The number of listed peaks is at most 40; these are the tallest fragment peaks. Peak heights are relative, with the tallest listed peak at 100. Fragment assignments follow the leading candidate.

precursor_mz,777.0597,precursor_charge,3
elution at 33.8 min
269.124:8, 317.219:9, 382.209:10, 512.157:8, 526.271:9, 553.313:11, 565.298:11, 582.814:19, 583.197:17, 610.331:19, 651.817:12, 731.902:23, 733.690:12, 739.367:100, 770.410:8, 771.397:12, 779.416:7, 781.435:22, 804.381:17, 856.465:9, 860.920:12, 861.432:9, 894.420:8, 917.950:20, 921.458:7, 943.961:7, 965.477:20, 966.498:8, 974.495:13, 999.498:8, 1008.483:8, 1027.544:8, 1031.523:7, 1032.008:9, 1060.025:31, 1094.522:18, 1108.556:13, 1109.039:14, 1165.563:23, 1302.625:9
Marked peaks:
* 317.219 = y3 +GIK
* 779.416 = y7
* 965.477 = y9 +GE
* 1094.522 = y10 +E
* 1165.563 = y11 +A
* 1302.625 = y12 +H
* 651.817 = y12^2+
* 804.381 = y15^2+ +SFA
* 860.920 = y16^2+ +I
* 917.950 = y17^2+ +N
* 974.495 = y18^2+ +L
* 1031.523 = y19^2+ +N
* 1060.025 = y20^2+ +G
* 1108.556 = y21^2+ +P
* 739.367 = y21^3+
* 382.209 = b4
* 1027.544 = b10
* 582.814 = b11^2+ +H
* 771.397 = prec-NH3^3+
* 269.124 = internal-PGN
Matches:
1. LPGNLNISFAHAEGESLMMGIK [almost certain, 99%]
Modified residues: none | Monoisotopic mass: 2328.1606 Da | Mass error: -1.4 ppm | Matched intensity: 62% | Bonds covered: 13 of 21 | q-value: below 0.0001 | Order not shown by the fragments: S8-A10, G14-E15, S16-M19, G20-K22

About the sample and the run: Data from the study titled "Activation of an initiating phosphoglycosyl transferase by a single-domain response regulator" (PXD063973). The sample comes from Myxococcus xanthus DK 1622. The protease used was trypsin. Note that the data were acquired on Orbitrap Exploris 480 with HCD fragmentation.